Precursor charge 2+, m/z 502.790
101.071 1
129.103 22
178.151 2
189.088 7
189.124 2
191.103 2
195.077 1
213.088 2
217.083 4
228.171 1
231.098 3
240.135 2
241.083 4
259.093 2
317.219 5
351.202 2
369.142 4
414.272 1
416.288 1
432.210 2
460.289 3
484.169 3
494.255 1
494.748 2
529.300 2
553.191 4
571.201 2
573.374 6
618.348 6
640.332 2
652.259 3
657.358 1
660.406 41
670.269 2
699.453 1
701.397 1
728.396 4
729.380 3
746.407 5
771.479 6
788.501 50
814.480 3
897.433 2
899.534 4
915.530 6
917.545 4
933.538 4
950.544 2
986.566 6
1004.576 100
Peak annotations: {"y2 +TA": 191.10, "y4 +RI": 460.29, "y5 +I": 573.37, "y6 +S": 660.41, "y7 +K": 788.50, "y8 +E": 917.55, "b2 +SE": 217.08, "b4 +KS": 432.21, "b6 +IR": 701.40, "b6(2+)": 351.20, "b7 +I": 814.48, "b8 +T": 915.53, "y7-17": 771.48, "y8-18": 899.53, "a2": 189.09, "precursor": 1004.58}
Potential peptides:
* SEKSIRITA | 99%
PTMs: none
Formula: C42H77N13O15
Calculated mass: 1003.5662 Da
Share of listed intensity explained: 68%
Bond coverage: 8 of 8
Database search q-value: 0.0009
Protein: Ran-binding protein 3 (RANBP3, Q9H6Z4)
Protein positions: 469-477
Measured neutral mass: 1003.565 Da

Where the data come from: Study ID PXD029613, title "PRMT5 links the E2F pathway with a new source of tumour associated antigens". The sample derives from Homo sapiens. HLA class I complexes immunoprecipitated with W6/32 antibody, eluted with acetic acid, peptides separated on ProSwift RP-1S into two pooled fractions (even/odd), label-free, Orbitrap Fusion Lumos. Conditions of this sample: strain: HCT116; material: colon cancer cells. A protease was not used on the sample before the peptides were measured. The mass spectrometer was Orbitrap Fusion Lumos.